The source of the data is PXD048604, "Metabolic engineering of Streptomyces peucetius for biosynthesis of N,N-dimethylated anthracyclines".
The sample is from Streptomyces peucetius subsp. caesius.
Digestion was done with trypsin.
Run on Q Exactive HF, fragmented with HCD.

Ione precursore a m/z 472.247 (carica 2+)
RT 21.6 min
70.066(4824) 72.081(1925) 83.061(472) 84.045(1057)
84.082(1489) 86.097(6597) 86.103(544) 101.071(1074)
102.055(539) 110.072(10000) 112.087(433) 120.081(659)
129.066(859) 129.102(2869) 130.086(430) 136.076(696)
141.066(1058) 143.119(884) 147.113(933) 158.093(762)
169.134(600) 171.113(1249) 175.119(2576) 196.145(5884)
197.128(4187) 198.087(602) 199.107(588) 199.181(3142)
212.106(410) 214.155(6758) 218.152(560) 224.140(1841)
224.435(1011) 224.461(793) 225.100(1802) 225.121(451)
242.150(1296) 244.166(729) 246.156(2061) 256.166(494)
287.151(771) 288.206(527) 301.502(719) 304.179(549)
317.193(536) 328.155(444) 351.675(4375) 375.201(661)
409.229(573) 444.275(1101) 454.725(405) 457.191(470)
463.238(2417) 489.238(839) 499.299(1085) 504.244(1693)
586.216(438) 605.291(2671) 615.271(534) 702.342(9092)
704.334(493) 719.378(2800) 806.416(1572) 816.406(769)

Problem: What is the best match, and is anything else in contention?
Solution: QLPTEEAR
Probability: 99%

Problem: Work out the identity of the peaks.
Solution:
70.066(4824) [P immonium] 72.081(1925) [?] 83.061(472) [?] 84.045(1057) [E-H2O immonium]
84.082(1489) [?] 86.097(6597) [L/I immonium] 86.103(544) [?] 101.071(1074) [a1+]
102.055(539) [E immonium] 110.072(10000) [?] 112.087(433) [R-NH3 immonium] 120.081(659) [?]
129.066(859) [?] 129.102(2869) [?] 130.086(430) [?] 136.076(696) [?]
141.066(1058) [?] 143.119(884) [?] 147.113(933) [?] 158.093(762) [y1-NH3+]
169.134(600) [?] 171.113(1249) [int(PT-CO)] 175.119(2576) [y1+] 196.145(5884) [?]
197.128(4187) [?] 198.087(602) [?] 199.107(588) [int(PT)] 199.181(3142) [?]
212.106(410) [?] 214.155(6758) [a2+] 218.152(560) [?] 224.140(1841) [b2-H2O+]
224.435(1011) [?] 224.461(793) [?] 225.100(1802) [?] 225.121(451) [b2-NH3+]
242.150(1296) [b2+] 244.166(729) [?] 246.156(2061) [y2+] 256.166(494) [?]
287.151(771) [?] 288.206(527) [?] 301.502(719) [?] 304.179(549) [?]
317.193(536) [?] 328.155(444) [?] 351.675(4375) [y6++] 375.201(661) [y3+]
409.229(573) [?] 444.275(1101) [?] 454.725(405) [?] 457.191(470) [int(PTEE)]
463.238(2417) [precursor-H2O++] 489.238(839) [?] 499.299(1085) [?] 504.244(1693) [y4+]
586.216(438) [?] 605.291(2671) [y5+] 615.271(534) [?] 702.342(9092) [y6+]
704.334(493) [?] 719.378(2800) [?] 806.416(1572) [?] 816.406(769) [?]

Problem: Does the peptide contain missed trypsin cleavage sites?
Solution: No missed sites.